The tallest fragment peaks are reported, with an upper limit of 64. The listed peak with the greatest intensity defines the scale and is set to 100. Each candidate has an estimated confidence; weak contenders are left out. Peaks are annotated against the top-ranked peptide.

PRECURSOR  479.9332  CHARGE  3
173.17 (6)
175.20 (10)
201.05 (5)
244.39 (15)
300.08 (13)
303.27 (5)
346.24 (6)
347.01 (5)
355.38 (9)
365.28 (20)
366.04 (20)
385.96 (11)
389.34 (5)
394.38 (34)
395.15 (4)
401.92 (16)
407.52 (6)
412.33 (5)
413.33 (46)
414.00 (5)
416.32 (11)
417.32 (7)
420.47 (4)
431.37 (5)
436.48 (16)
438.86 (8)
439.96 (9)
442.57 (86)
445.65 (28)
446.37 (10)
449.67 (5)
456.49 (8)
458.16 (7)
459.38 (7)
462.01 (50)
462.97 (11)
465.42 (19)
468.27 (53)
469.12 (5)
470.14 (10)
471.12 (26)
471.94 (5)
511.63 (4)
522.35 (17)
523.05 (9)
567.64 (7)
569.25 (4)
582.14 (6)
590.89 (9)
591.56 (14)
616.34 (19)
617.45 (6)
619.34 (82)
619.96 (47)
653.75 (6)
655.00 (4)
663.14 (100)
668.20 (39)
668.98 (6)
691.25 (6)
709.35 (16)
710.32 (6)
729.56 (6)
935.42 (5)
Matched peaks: 175.20 (y1 +R), 303.27 (y2 +K), 416.32 (y3 +I), 244.39 (y4++ +A), 616.34 (y5 +E), 729.56 (y6 +L), 365.28 (y6++), 465.42 (y8++ +AE), 522.35 (y9++ +N), 590.89 (y10++ +H), 394.38 (y10+++), 619.34 (y11++ +G), 413.33 (y11+++), 663.14 (y12++ +S), 442.57 (y12+++), 201.05 (b2 +LS), 709.35 (b7), 355.38 (b7++), 173.17 (a2), 617.45 (y5 M+1), 710.32 (b7 M+1)
Sequences that fit:
* LSGHNAELEAIKR [99%]
Formula: C61H104N20O20; Monoisotopic mass: 1436.7736 Da; Precursor mass error: +2.9 ppm; Bonds covered: 11 of 12; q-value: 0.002; Organism: Trypanosoma brucei; Residues whose order the peaks leave open: A6-E7

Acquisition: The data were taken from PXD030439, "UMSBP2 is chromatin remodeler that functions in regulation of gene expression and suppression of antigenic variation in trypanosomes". The biological material was derived from Trypanosoma brucei. Sample conditions: material: cell lysate; treatment: affinity pull-down with TbUMSBP2 bait; extract: high-salt eluate, SDS-PAGE gel band, tryptic digest. The sample was digested using trypsin. Instrument and fragmentation method: LTQ Orbitrap, CID. Fragment tolerance: 0.5 m/z.